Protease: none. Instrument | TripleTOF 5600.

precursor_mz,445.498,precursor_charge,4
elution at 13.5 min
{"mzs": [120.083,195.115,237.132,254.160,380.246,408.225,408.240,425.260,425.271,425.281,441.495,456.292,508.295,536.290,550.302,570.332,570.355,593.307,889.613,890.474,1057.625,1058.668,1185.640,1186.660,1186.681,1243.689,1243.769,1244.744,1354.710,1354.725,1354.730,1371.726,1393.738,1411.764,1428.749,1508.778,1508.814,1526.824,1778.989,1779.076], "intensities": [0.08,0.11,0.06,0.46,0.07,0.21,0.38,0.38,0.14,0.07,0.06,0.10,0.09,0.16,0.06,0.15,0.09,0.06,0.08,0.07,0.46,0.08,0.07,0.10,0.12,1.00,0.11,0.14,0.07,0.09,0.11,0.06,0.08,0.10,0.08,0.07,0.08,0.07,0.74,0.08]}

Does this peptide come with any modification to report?
Nope.

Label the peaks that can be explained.
y4 456.292
y5 +N 570.332
y9 1057.625
y10 +E 1186.660
y11 +G 1243.689
y12 +Q 1371.726
y13 +G 1428.749
b2 +RP 254.160
b4 +PG 408.240
b5 +Q 536.290
b6 +G 593.307
y12-NH3 1354.725
y13-NH3 1411.764
y14-NH3 1508.814
b2-NH3 237.132
a5 508.295
F immonium 120.083

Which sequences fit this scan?
RPPGQGEFRALNARLP
Assignment confidence: very strong, 99%

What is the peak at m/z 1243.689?
Identity of m/z 1243.689: y11 - the last 11 residues (GEFRALNARLP), charge 1+.

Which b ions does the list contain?
b2, b4, b5 and b6.

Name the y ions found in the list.
y4, y5, y9, y10, y11, y12 and y13.

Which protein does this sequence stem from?
Interleukin-2 receptor subunit beta (IL2RB, P14784), residues 515 to 530.